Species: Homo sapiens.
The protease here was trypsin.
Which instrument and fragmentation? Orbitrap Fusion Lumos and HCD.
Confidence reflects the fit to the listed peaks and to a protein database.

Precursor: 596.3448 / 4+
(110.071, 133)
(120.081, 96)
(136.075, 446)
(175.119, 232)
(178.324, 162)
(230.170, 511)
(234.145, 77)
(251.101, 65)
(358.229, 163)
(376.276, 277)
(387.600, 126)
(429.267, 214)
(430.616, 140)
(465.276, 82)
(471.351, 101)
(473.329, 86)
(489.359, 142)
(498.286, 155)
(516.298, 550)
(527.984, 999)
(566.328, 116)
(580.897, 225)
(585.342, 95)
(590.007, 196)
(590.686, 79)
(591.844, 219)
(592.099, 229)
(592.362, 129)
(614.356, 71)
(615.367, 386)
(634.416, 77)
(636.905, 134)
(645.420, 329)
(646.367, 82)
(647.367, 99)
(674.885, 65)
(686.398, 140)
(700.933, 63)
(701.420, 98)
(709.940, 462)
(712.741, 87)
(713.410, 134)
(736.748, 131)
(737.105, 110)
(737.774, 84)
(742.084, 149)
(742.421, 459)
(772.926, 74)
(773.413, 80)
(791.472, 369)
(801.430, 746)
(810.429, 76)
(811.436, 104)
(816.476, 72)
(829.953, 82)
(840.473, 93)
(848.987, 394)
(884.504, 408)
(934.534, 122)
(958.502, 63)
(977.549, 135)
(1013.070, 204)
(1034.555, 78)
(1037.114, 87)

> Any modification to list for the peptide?
Yes. Modification(s): a TMT 6/10/11-plex tag on the N-terminus, a TMT 6/10/11-plex tag on K12 and a TMT 6/10/11-plex tag on K13.

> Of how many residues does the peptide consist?
It contains 15 residues.

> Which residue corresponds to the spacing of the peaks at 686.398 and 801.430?
A difference of 115.032 is observed; it matches aspartate (D), residue mass 115.027.

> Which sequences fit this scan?
[TMT6plex]-QASVADYEETVK[TMT6plex]K[TMT6plex]AR (prob. 0.99)

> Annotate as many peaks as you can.
527.984 → y9+++
801.430 → b6
516.298 → b3
230.170 → intact tag
709.940 → y8++
136.075 → immonium Y
884.504 → y11++
848.987 → y10++
615.367 → b4
791.472 → y9++
645.420 → y7++
175.119 → y1
592.099 → precursor-H2O++++ iso1
580.897 → y6++
591.844 → precursor-H2O++++
429.267 → b2
1013.070 → y14++
590.007 → y11+++
358.229 → b1
498.286 → b3-H2O
686.398 → b5
430.616 → y7+++
977.549 → y13++
636.905 → y7-NH3++
736.748 → b14+++
387.600 → y6+++
566.328 → y10+++
701.420 → y8-NH3++
840.473 → y10-NH3++
700.933 → y8-H2O++